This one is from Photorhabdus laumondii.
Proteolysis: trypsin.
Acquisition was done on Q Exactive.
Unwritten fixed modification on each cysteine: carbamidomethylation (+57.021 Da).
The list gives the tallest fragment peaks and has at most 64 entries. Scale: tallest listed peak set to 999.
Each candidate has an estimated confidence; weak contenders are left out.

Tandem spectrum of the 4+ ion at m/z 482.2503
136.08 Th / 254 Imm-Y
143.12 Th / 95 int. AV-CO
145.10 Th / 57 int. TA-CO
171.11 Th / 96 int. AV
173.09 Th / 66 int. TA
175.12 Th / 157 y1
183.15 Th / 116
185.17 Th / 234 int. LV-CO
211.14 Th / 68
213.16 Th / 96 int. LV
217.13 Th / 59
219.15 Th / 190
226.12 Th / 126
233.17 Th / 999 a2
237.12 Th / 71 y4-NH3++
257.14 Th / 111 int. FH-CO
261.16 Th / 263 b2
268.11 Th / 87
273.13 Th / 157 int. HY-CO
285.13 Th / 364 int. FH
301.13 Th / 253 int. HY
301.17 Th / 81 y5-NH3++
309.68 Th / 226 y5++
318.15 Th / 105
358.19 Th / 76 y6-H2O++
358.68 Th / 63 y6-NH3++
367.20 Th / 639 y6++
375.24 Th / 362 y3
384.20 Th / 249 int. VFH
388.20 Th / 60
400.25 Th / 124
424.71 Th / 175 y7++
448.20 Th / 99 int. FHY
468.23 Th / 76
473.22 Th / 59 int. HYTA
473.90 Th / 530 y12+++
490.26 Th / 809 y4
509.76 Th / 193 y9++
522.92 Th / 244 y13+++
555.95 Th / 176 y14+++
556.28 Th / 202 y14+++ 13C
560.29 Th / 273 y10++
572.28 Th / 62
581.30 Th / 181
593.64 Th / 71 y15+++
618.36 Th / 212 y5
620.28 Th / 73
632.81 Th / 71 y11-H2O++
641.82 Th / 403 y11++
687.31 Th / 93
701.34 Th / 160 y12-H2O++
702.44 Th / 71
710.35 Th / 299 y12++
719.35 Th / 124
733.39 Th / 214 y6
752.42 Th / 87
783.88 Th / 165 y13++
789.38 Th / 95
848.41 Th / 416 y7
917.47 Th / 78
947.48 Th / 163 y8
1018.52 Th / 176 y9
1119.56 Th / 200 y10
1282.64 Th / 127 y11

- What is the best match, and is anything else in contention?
  1. FLVFHYTAVDDKDSLR - 0.99

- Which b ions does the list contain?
  b2.